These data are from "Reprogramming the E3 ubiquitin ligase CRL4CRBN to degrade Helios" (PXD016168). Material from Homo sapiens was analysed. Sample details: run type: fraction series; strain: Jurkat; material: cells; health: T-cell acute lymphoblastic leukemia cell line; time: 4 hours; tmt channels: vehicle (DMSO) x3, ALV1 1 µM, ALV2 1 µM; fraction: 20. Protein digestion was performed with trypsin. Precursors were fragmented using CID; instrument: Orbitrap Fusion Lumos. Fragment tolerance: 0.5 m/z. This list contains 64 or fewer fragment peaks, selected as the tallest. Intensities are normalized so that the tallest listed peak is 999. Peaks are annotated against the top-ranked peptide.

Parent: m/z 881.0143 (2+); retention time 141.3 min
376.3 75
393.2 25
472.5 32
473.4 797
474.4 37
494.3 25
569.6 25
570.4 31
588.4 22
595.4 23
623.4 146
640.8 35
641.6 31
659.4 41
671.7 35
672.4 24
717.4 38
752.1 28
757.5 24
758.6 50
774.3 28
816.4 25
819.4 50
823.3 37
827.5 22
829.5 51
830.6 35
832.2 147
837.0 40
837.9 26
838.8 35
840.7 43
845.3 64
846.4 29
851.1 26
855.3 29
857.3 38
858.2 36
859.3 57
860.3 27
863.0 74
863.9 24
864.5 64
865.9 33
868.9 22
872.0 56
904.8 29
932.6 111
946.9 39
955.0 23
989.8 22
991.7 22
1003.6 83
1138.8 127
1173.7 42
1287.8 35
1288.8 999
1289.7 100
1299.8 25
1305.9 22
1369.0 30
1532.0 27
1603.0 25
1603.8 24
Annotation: 376.3 is y1+, 393.2 is b1+, 473.4 is y2+, 474.4 is y2+ M+1, 494.3 is b2+, 588.4 is y3+, 595.4 is a3+, 623.4 is b3+, 758.6 is y5+, 819.4 is b5+, 829.5 is y6+, 830.6 is y6+ M+1, 932.6 is b6+, 1003.6 is b7+, 1138.8 is y9+, 1173.7 is b9+, 1288.8 is b10+, 1289.7 is b10+ M+1
Matches:
1) [TMT6plex]-YTEPVIAGLDPK[TMT6plex]: high
Elemental formula: C76[13C]8H135N15[15N]2O23; Monoisotopic mass: 1760.0126 Da; Bonds covered: 9 of 11; Species: Homo sapiens